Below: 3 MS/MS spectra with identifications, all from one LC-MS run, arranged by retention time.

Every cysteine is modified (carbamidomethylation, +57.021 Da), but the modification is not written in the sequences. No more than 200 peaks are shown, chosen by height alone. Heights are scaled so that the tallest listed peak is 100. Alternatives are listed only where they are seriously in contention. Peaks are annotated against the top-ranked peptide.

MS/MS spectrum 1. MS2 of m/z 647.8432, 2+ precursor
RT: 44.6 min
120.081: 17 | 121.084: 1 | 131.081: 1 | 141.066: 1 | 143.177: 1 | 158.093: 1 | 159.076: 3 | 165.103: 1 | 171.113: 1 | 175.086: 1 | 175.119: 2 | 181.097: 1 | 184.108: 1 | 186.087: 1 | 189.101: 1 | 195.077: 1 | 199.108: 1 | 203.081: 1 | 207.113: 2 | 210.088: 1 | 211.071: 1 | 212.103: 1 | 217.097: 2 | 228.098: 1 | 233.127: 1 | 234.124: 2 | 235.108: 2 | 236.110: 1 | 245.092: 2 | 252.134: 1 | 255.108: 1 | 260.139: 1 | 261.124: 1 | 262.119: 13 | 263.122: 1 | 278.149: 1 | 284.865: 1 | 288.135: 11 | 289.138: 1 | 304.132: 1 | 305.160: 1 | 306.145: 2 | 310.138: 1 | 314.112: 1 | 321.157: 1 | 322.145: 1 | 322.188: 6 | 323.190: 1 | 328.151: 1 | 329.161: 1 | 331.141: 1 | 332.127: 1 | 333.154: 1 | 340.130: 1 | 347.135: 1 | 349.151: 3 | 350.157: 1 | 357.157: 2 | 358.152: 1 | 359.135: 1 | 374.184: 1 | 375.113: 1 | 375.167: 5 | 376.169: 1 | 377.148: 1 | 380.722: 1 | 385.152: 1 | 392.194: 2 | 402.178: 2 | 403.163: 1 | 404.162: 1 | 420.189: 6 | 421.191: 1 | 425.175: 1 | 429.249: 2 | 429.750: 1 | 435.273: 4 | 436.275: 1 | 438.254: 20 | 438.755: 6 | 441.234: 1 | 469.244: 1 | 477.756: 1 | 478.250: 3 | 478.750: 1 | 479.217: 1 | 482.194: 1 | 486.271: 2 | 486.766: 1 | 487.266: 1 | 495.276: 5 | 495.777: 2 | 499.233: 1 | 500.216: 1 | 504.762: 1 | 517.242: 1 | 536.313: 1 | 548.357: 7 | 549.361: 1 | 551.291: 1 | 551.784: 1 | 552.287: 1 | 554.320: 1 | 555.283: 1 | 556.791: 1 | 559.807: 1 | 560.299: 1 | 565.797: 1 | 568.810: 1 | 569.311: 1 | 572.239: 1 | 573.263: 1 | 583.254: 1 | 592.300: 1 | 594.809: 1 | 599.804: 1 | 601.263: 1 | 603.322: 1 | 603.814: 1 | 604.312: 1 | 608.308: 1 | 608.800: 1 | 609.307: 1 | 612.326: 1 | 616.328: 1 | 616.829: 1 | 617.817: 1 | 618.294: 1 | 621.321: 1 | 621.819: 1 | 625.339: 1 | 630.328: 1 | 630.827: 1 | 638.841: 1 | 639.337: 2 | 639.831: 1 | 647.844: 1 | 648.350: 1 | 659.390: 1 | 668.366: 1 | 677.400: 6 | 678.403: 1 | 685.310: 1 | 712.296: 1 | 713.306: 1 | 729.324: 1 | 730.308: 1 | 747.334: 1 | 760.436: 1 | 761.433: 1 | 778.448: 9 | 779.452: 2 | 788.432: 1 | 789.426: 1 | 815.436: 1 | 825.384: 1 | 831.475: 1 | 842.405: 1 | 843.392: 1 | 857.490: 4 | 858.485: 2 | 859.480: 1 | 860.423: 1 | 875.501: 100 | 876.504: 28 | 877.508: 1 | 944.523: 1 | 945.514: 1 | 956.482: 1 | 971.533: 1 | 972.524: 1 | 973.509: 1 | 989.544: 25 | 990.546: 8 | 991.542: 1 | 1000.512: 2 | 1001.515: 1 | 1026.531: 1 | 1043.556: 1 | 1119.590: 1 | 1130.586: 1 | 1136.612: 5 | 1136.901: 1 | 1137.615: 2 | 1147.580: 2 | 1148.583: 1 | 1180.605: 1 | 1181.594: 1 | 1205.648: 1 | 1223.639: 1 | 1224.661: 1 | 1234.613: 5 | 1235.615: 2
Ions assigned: 175.119 is y1 +R | 322.188 is y2 +F | 435.273 is y3 +I | 548.357 is y4 +L | 677.400 is y5 +E | 778.448 is y6 +T | 875.501 is y7 +P | 438.254 is y7^2+ | 989.544 is y8 +N | 495.276 is y8^2+ | 1136.612 is y9 +F | 568.810 is y9^2+ | 1223.639 is y10 +S | 612.326 is y10^2+ | 159.076 is b2 +AS | 306.145 is b3 +F | 420.189 is b4 +N | 517.242 is b5 +P | 618.294 is b6 +T | 747.334 is b7 +E | 860.423 is b8 +L | 973.509 is b9 +I | 158.093 is y1-NH3 | 305.160 is y2-NH3 | 659.390 is y5-H2O | 760.436 is y6-H2O | 380.722 is y6-H2O^2+ | 857.490 is y7-H2O | 429.249 is y7-H2O^2+ | 971.533 is y8-H2O | 972.524 is y8-NH3 | 486.271 is y8-H2O^2+ | 486.766 is y8-NH3^2+ | 1119.590 is y9-NH3 | 559.807 is y9-H2O^2+ | 560.299 is y9-NH3^2+ | 603.322 is y10-H2O^2+ | 603.814 is y10-NH3^2+ | 141.066 is b2-H2O | 288.135 is b3-H2O | 402.178 is b4-H2O | 403.163 is b4-NH3 | 499.233 is b5-H2O | 500.216 is b5-NH3 | 601.263 is b6-NH3 | 729.324 is b7-H2O | 730.308 is b7-NH3 | 842.405 is b8-H2O | 843.392 is b8-NH3 | 956.482 is b9-NH3 | 131.081 is a2 | 278.149 is a3 | 392.194 is a4 | 638.841 is precursor-H2O^2+ | 639.337 is precursor-NH3^2+ | 647.844 is precursor^2+ | 171.113 is internal-PT-CO | 181.097 is internal-PT-H2O | 184.108 is internal-NP-CO | 199.108 is internal-PT | 207.113 is internal-SF-CO | 212.103 is internal-NP | 217.097 is internal-SF-H2O | 234.124 is internal-FN-CO | 235.108 is internal-SF | 262.119 is internal-FN | 310.138 is internal-PTE-H2O | 328.151 is internal-PTE | 331.141 is internal-SFN-H2O | 349.151 is internal-SFN | 441.234 is internal-PTEL | 554.320 is internal-PTELI | 120.081 is imm F | 121.084 is imm F 13C | 236.110 is internal-SF 13C | 263.122 is internal-FN 13C | 289.138 is b3-H2O 13C | 323.190 is y2 13C | 350.157 is internal-SFN 13C | 421.191 is b4 13C | 429.750 is y7-H2O^2+ 13C | 436.275 is y3 13C | 438.755 is y7^2+ 13C | 487.266 is y8-NH3^2+ 13C | 495.777 is y8^2+ 13C | 549.361 is y4 13C | 569.311 is y9^2+ 13C | 604.312 is y10-NH3^2+ 13C | 648.350 is precursor^2+ 13C | 678.403 is y5 13C | 761.433 is y6-H2O 13C | 779.452 is y6 13C | 876.504 is y7 13C | 877.508 is y7 13C2 | 990.546 is y8 13C | 991.542 is y8 13C2 | 1137.615 is y9 13C
Match: ASFNPTELIFR
Confidence: high
Modified residues: none
Formula: C60H91N15O17
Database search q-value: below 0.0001
Source protein: Membrane transport protein mmpL8 (mmpL8, A0A0D8FY34)
Order not fixed by the main ion series: none

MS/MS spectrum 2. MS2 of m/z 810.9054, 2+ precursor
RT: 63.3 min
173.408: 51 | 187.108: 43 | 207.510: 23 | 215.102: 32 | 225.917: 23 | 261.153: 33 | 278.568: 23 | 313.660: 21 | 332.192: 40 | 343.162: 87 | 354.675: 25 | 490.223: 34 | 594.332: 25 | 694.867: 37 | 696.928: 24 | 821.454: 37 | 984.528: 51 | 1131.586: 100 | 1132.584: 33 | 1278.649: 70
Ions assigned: 261.153 is y2 +NK | 332.192 is y3 +A | 594.332 is y5 +YV | 821.454 is y7 +NL | 984.528 is y8 +Y | 1131.586 is y9 +F | 1278.649 is y10 +F | 215.102 is b2 +DV | 343.162 is b3 +Q | 490.223 is b4 +F | 187.108 is a2 | 1132.584 is y9 13C
Match: DVQFFYNLYVANK
Confidence: high
Modified residues: none
Formula: C78H109N17O21
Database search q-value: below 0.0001
Source protein: Bacterial extracellular solute-binding protein (FEAC_02050, A0A0D8FX36)
Order not fixed by the main ion series: D1-V2, N7-L8, Y9-V10, N12-K13

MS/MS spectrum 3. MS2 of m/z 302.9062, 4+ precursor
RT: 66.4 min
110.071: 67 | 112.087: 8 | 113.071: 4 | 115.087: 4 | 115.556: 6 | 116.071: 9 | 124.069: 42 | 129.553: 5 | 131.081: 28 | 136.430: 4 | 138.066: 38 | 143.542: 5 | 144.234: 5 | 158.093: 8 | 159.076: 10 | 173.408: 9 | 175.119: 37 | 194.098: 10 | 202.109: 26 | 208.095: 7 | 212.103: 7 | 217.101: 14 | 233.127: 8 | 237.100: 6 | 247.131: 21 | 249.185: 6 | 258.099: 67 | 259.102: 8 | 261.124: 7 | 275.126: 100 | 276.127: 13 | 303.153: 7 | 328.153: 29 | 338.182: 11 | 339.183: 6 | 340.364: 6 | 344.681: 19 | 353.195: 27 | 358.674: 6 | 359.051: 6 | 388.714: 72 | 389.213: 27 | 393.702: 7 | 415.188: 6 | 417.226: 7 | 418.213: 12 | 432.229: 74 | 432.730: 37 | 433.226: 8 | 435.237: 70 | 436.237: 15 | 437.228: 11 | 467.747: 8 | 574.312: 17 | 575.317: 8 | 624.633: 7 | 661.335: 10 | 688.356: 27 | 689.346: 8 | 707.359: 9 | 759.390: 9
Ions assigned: 175.119 is y1 +R | 338.182 is y2 +Y | 435.237 is y3 +P | 353.195 is y5^2+ +NR | 388.714 is y6^2+ +A | 432.229 is y7^2+ +S | 467.747 is y8^2+ +A | 275.126 is b2 +HH | 138.066 is b2^2+ | 217.101 is b4^2+ +AS | 158.093 is y1-NH3 | 417.226 is y3-H2O | 418.213 is y3-NH3 | 574.312 is y4-NH3 | 688.356 is y5-NH3 | 344.681 is y5-NH3^2+ | 759.390 is y6-NH3 | 328.153 is b3-H2O | 415.188 is b4-H2O | 208.095 is b4-H2O^2+ | 247.131 is a2 | 131.081 is internal-AS-CO | 159.076 is internal-AS | 233.127 is internal-PY-CO | 261.124 is internal-PY | 110.071 is imm H | 112.087 is imm R-NH3 | 276.127 is b2 13C | 339.183 is y2 13C | 389.213 is y6^2+ 13C | 432.730 is y7^2+ 13C | 436.237 is y3 13C | 575.317 is y4-NH3 13C
Match: HHASANRPYR
Confidence: high
Modified residues: none
Formula: C51H77N21O14
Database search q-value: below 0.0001
Source protein: Aspartate-proton symporter (yveA2, A0A0D8FWT5)
Order not fixed by the main ion series: N6-R7

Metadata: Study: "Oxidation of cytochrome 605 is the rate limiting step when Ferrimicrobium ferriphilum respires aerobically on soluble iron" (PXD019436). Species sampled: Ferrimicrobium acidiphilum DSM 19497. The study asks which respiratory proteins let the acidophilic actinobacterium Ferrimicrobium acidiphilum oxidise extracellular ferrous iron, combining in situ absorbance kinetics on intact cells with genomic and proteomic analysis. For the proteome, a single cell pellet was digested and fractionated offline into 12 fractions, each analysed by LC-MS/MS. Experimental condition: strain: DSM 19497; material: cells. For digestion, trypsin was used. Instrument = Orbitrap Fusion; fragmentation = HCD.